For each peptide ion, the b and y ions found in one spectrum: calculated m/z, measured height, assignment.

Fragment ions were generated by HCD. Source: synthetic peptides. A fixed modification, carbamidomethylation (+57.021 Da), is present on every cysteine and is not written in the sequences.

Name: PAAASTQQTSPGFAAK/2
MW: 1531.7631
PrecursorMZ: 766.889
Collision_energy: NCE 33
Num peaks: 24
147.113 28 y1
169.097 73 b2
218.150 24 y2
240.134 99 b3
289.187 28 y3
311.171 49 b4
398.203 16 b5
493.277 5 y5
499.251 5 b6
590.330 100 y6
627.310 8 b7
677.362 40 y7
755.368 14 b8
778.409 42 y8
856.416 6 b9
906.468 29 y9
943.448 14 b10
1034.526 22 y10
1097.522 6 b12
1135.574 36 y11
1222.606 35 y12
1293.643 24 y13
1364.680 17 y14
1435.718 5 y15

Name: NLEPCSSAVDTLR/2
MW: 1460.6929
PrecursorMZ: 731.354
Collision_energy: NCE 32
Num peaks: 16
175.119 14 y1
228.134 32 b2
288.203 2 y2
357.177 26 b3
381.211 22 y7^2+
389.251 11 y3
504.278 6 y4
504.743 2 y9^2+
553.269 28 y10^2+
603.346 4 y5
674.383 6 y6
761.415 9 y7
848.447 16 y8
1008.478 12 y9
1105.531 100 y10
1234.573 9 y11

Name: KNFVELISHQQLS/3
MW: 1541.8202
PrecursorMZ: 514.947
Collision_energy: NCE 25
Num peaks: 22
106.050 19 y1
110.071 1 immonium H
219.134 7 y2
309.666 2 b5^2+
366.208 3 b6^2+
390.214 1 b3
406.717 1 y7^2+
422.750 2 b7^2+
489.282 4 b4
534.795 1 b9^2+
598.825 12 b10^2+
618.325 10 b5
662.854 100 b11^2+
699.342 5 y6
719.396 33 b12^2+
731.409 14 b6
812.426 3 y7
844.493 2 b7
925.510 1 y8
931.525 1 b8
1068.584 1 b9
1196.642 1 b10

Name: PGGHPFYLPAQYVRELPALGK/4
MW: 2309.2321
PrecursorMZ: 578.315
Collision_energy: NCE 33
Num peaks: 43
147.113 7 y1
155.081 1 b2
175.085 1 b4^2+
204.134 19 y2
212.103 1 b3
223.611 1 b5^2+
297.145 21 b6^2+
317.218 7 y3
349.162 27 b4
378.677 27 b7^2+
388.255 1 y4
435.219 6 b8^2+
446.215 3 b5
481.277 20 y13^3+
483.745 1 b9^2+
485.308 13 y5
491.806 1 y9^2+
571.623 2 b15^3+
573.338 2 y10^2+
583.293 1 b11^2+
593.283 13 b6
598.392 1 y6
637.367 7 y11^2+
654.700 5 y17^3+
672.885 13 y12^2+
700.386 1 y18^3+
719.393 1 y19^3+
721.412 100 y13^2+
738.400 6 y20^3+
756.346 21 b7
777.954 12 y14^2+
856.931 3 b15^2+
859.485 13 y15^2+
869.430 8 b8
883.536 1 y8
913.473 4 b16^2+
933.020 4 y16^2+
981.546 3 y17^2+
997.518 3 b18^2+
1145.668 2 y10
1273.726 1 y11
1344.763 1 y12
1441.816 3 y13

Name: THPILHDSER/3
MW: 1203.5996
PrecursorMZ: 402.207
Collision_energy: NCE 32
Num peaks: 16
175.119 28 y1
239.114 95 b2
304.162 3 y2
322.143 68 y5^2+
336.167 3 b3
378.685 34 y6^2+
391.194 58 y3
435.227 13 y7^2+
449.251 6 b4
483.754 31 y8^2+
506.221 69 y4
562.335 2 b5
643.279 85 y5
756.363 100 y6
869.448 22 y7
966.500 1 y8